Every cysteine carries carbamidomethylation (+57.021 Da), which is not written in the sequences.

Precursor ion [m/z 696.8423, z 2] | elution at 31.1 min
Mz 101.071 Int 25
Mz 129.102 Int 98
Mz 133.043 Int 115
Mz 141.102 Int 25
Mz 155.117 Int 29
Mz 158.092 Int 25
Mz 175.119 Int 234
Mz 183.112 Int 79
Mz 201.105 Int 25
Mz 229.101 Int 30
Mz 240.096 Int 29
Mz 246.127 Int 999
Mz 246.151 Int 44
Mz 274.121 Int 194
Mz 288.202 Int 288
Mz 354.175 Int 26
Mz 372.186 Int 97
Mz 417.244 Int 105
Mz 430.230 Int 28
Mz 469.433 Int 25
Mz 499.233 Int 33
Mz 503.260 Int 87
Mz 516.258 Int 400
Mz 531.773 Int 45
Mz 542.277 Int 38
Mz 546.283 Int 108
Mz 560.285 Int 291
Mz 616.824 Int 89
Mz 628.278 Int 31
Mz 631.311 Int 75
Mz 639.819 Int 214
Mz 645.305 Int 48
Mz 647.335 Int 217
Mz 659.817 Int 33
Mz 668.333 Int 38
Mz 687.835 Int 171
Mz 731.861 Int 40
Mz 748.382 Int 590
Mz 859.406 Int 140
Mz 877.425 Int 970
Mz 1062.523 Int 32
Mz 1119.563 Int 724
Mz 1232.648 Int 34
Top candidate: CLK[GG]ETTEEIR - almost certain, 99%
PTMs: a diglycine remnant of ubiquitin on K3
Formula: C56H97N17O22S
Calculated mass: 1391.6715 Da
Intensity explained: 85%
Observed mass: 1391.670 Da
Residues the ladder does not order: none
Ions assigned: 175.119 = y1; 288.202 = y2; 417.244 = y3; 546.283 = y4; 647.335 = y5; 748.382 = y6; 877.425 = y7; 1119.563 = y8; 560.285 = y8++; 1232.648 = y9; 616.824 = y9++; 274.121 = b2; 516.258 = b3; 645.305 = b4; 158.092 = y1-NH3; 859.406 = y7-H2O; 499.233 = b3-NH3; 628.278 = b4-NH3; 133.043 = a1; 246.127 = a2; 687.835 = p-H2O++; 354.175 = int(K[GG]E-H2O); 372.186 = int(K[GG]E)

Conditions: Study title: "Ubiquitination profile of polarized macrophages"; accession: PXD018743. The sample was taken from Mus musculus. Recorded for this sample: material: macrophages; treatment: vehicle (PBS); extract: K-ε-GG ubiquitin remnant peptide enrichment. The digesting enzyme was trypsin. Peptides were fragmented with HCD and the spectra were recorded on Q Exactive.